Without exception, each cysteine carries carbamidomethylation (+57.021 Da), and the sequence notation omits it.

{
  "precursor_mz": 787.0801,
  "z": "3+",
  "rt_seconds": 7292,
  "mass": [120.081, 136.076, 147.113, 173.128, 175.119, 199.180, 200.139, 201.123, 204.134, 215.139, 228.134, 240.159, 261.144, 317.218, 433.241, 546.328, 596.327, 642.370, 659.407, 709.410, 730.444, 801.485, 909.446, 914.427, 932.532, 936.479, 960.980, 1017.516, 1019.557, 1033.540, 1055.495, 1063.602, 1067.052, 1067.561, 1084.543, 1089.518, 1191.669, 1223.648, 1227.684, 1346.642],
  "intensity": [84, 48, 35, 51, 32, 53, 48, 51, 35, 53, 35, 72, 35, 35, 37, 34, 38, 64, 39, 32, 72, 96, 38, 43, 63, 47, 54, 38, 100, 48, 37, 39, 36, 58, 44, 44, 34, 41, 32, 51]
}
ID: IINLGEGDNEIQYDILGLEIK
Probability: 0.90
PTMs: none | Chemical formula: C105H171N25O36 | Calculated mass: 2358.2319 Da | Error: -5.7 ppm | Share of listed intensity explained: 22% | Bond coverage: 5 of 20 | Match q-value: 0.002 | Observed mass: 2358.218 Da | Residues whose order the peaks leave open: N3-E10, Y13-I20
Peak labels:
immonium Y	136.076
y1	147.113
a2	199.180
y10²⁺	596.327
b9-NH3	909.446
b10	1055.495
y9	1063.602
y19²⁺	1067.052
y19²⁺+i	1067.561
y10	1191.669

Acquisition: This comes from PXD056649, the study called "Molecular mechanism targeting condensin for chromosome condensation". The sample was taken from Saccharomyces cerevisiae. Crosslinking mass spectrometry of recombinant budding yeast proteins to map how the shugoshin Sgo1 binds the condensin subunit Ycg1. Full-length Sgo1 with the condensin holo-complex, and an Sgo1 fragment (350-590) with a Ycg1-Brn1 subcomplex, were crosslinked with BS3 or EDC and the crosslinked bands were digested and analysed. Digestion protease: trypsin. Source instrument: Orbitrap Fusion Lumos.